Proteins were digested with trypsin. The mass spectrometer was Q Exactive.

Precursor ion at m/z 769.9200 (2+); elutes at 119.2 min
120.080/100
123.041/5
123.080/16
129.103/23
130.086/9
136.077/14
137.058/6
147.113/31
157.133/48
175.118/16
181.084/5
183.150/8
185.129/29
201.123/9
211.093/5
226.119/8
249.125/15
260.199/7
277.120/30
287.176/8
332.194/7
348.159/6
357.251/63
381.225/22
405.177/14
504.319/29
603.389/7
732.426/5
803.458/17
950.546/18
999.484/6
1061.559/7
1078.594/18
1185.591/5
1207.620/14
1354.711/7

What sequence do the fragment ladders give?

A neutral mass of 1537.825 Da follows from the precursor at m/z 769.9200 with charge 2+.

y ions read from the C-terminal end; the starting point is water plus a proton (19.018):
y1 147.113: +128.095 = K
y2 260.199: +113.086 = L/I
y3 357.251: +97.052 = P
y4 504.319: +147.068 = F
y5 603.389: +99.070 = V
y6 732.426: +129.037 = E
y7 803.458: +71.032 = A
y8 950.546: +147.088 = F
y9 1078.594: +128.048 = Q
y10 1207.620: +129.026 = E
Between the last y ion and the whole peptide (MH+): 331.21 = an unassigned stretch

b ladder as read from the N-terminus, with a proton (1.007) as the base:
b2 185.129: +184.122 = tentatively A + L/I, order unknown
b3 332.194: +147.065 = F

Reading, N- to C-terminus: [gap 184.122]FEQFAEVFPLK (unresolved stretches are given as masses). Each L may be isoleucine.

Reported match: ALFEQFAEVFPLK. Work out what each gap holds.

184.122 = AL (calculated 184.121)
Whole peptide: calculated 1537.818 Da, measured 1537.825.

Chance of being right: 90%
Labelled peaks:
- 120.080: Imm-F
- 129.103: y1-H2O
- 130.086: y1-NH3
- 147.113: y1
- 157.133: a2
- 185.129: b2
- 249.125: int(FE-CO)
- 260.199: y2
- 277.120: int(FE)
- 332.194: b3
- 348.159: int(FAE)
- 357.251: y3
- 405.177: int(FEQ)
- 504.319: y4
- 603.389: y5
- 732.426: y6
- 803.458: y7
- 950.546: y8
- 1061.559: y9-NH3
- 1078.594: y9
- 1207.620: y10
- 1354.711: y11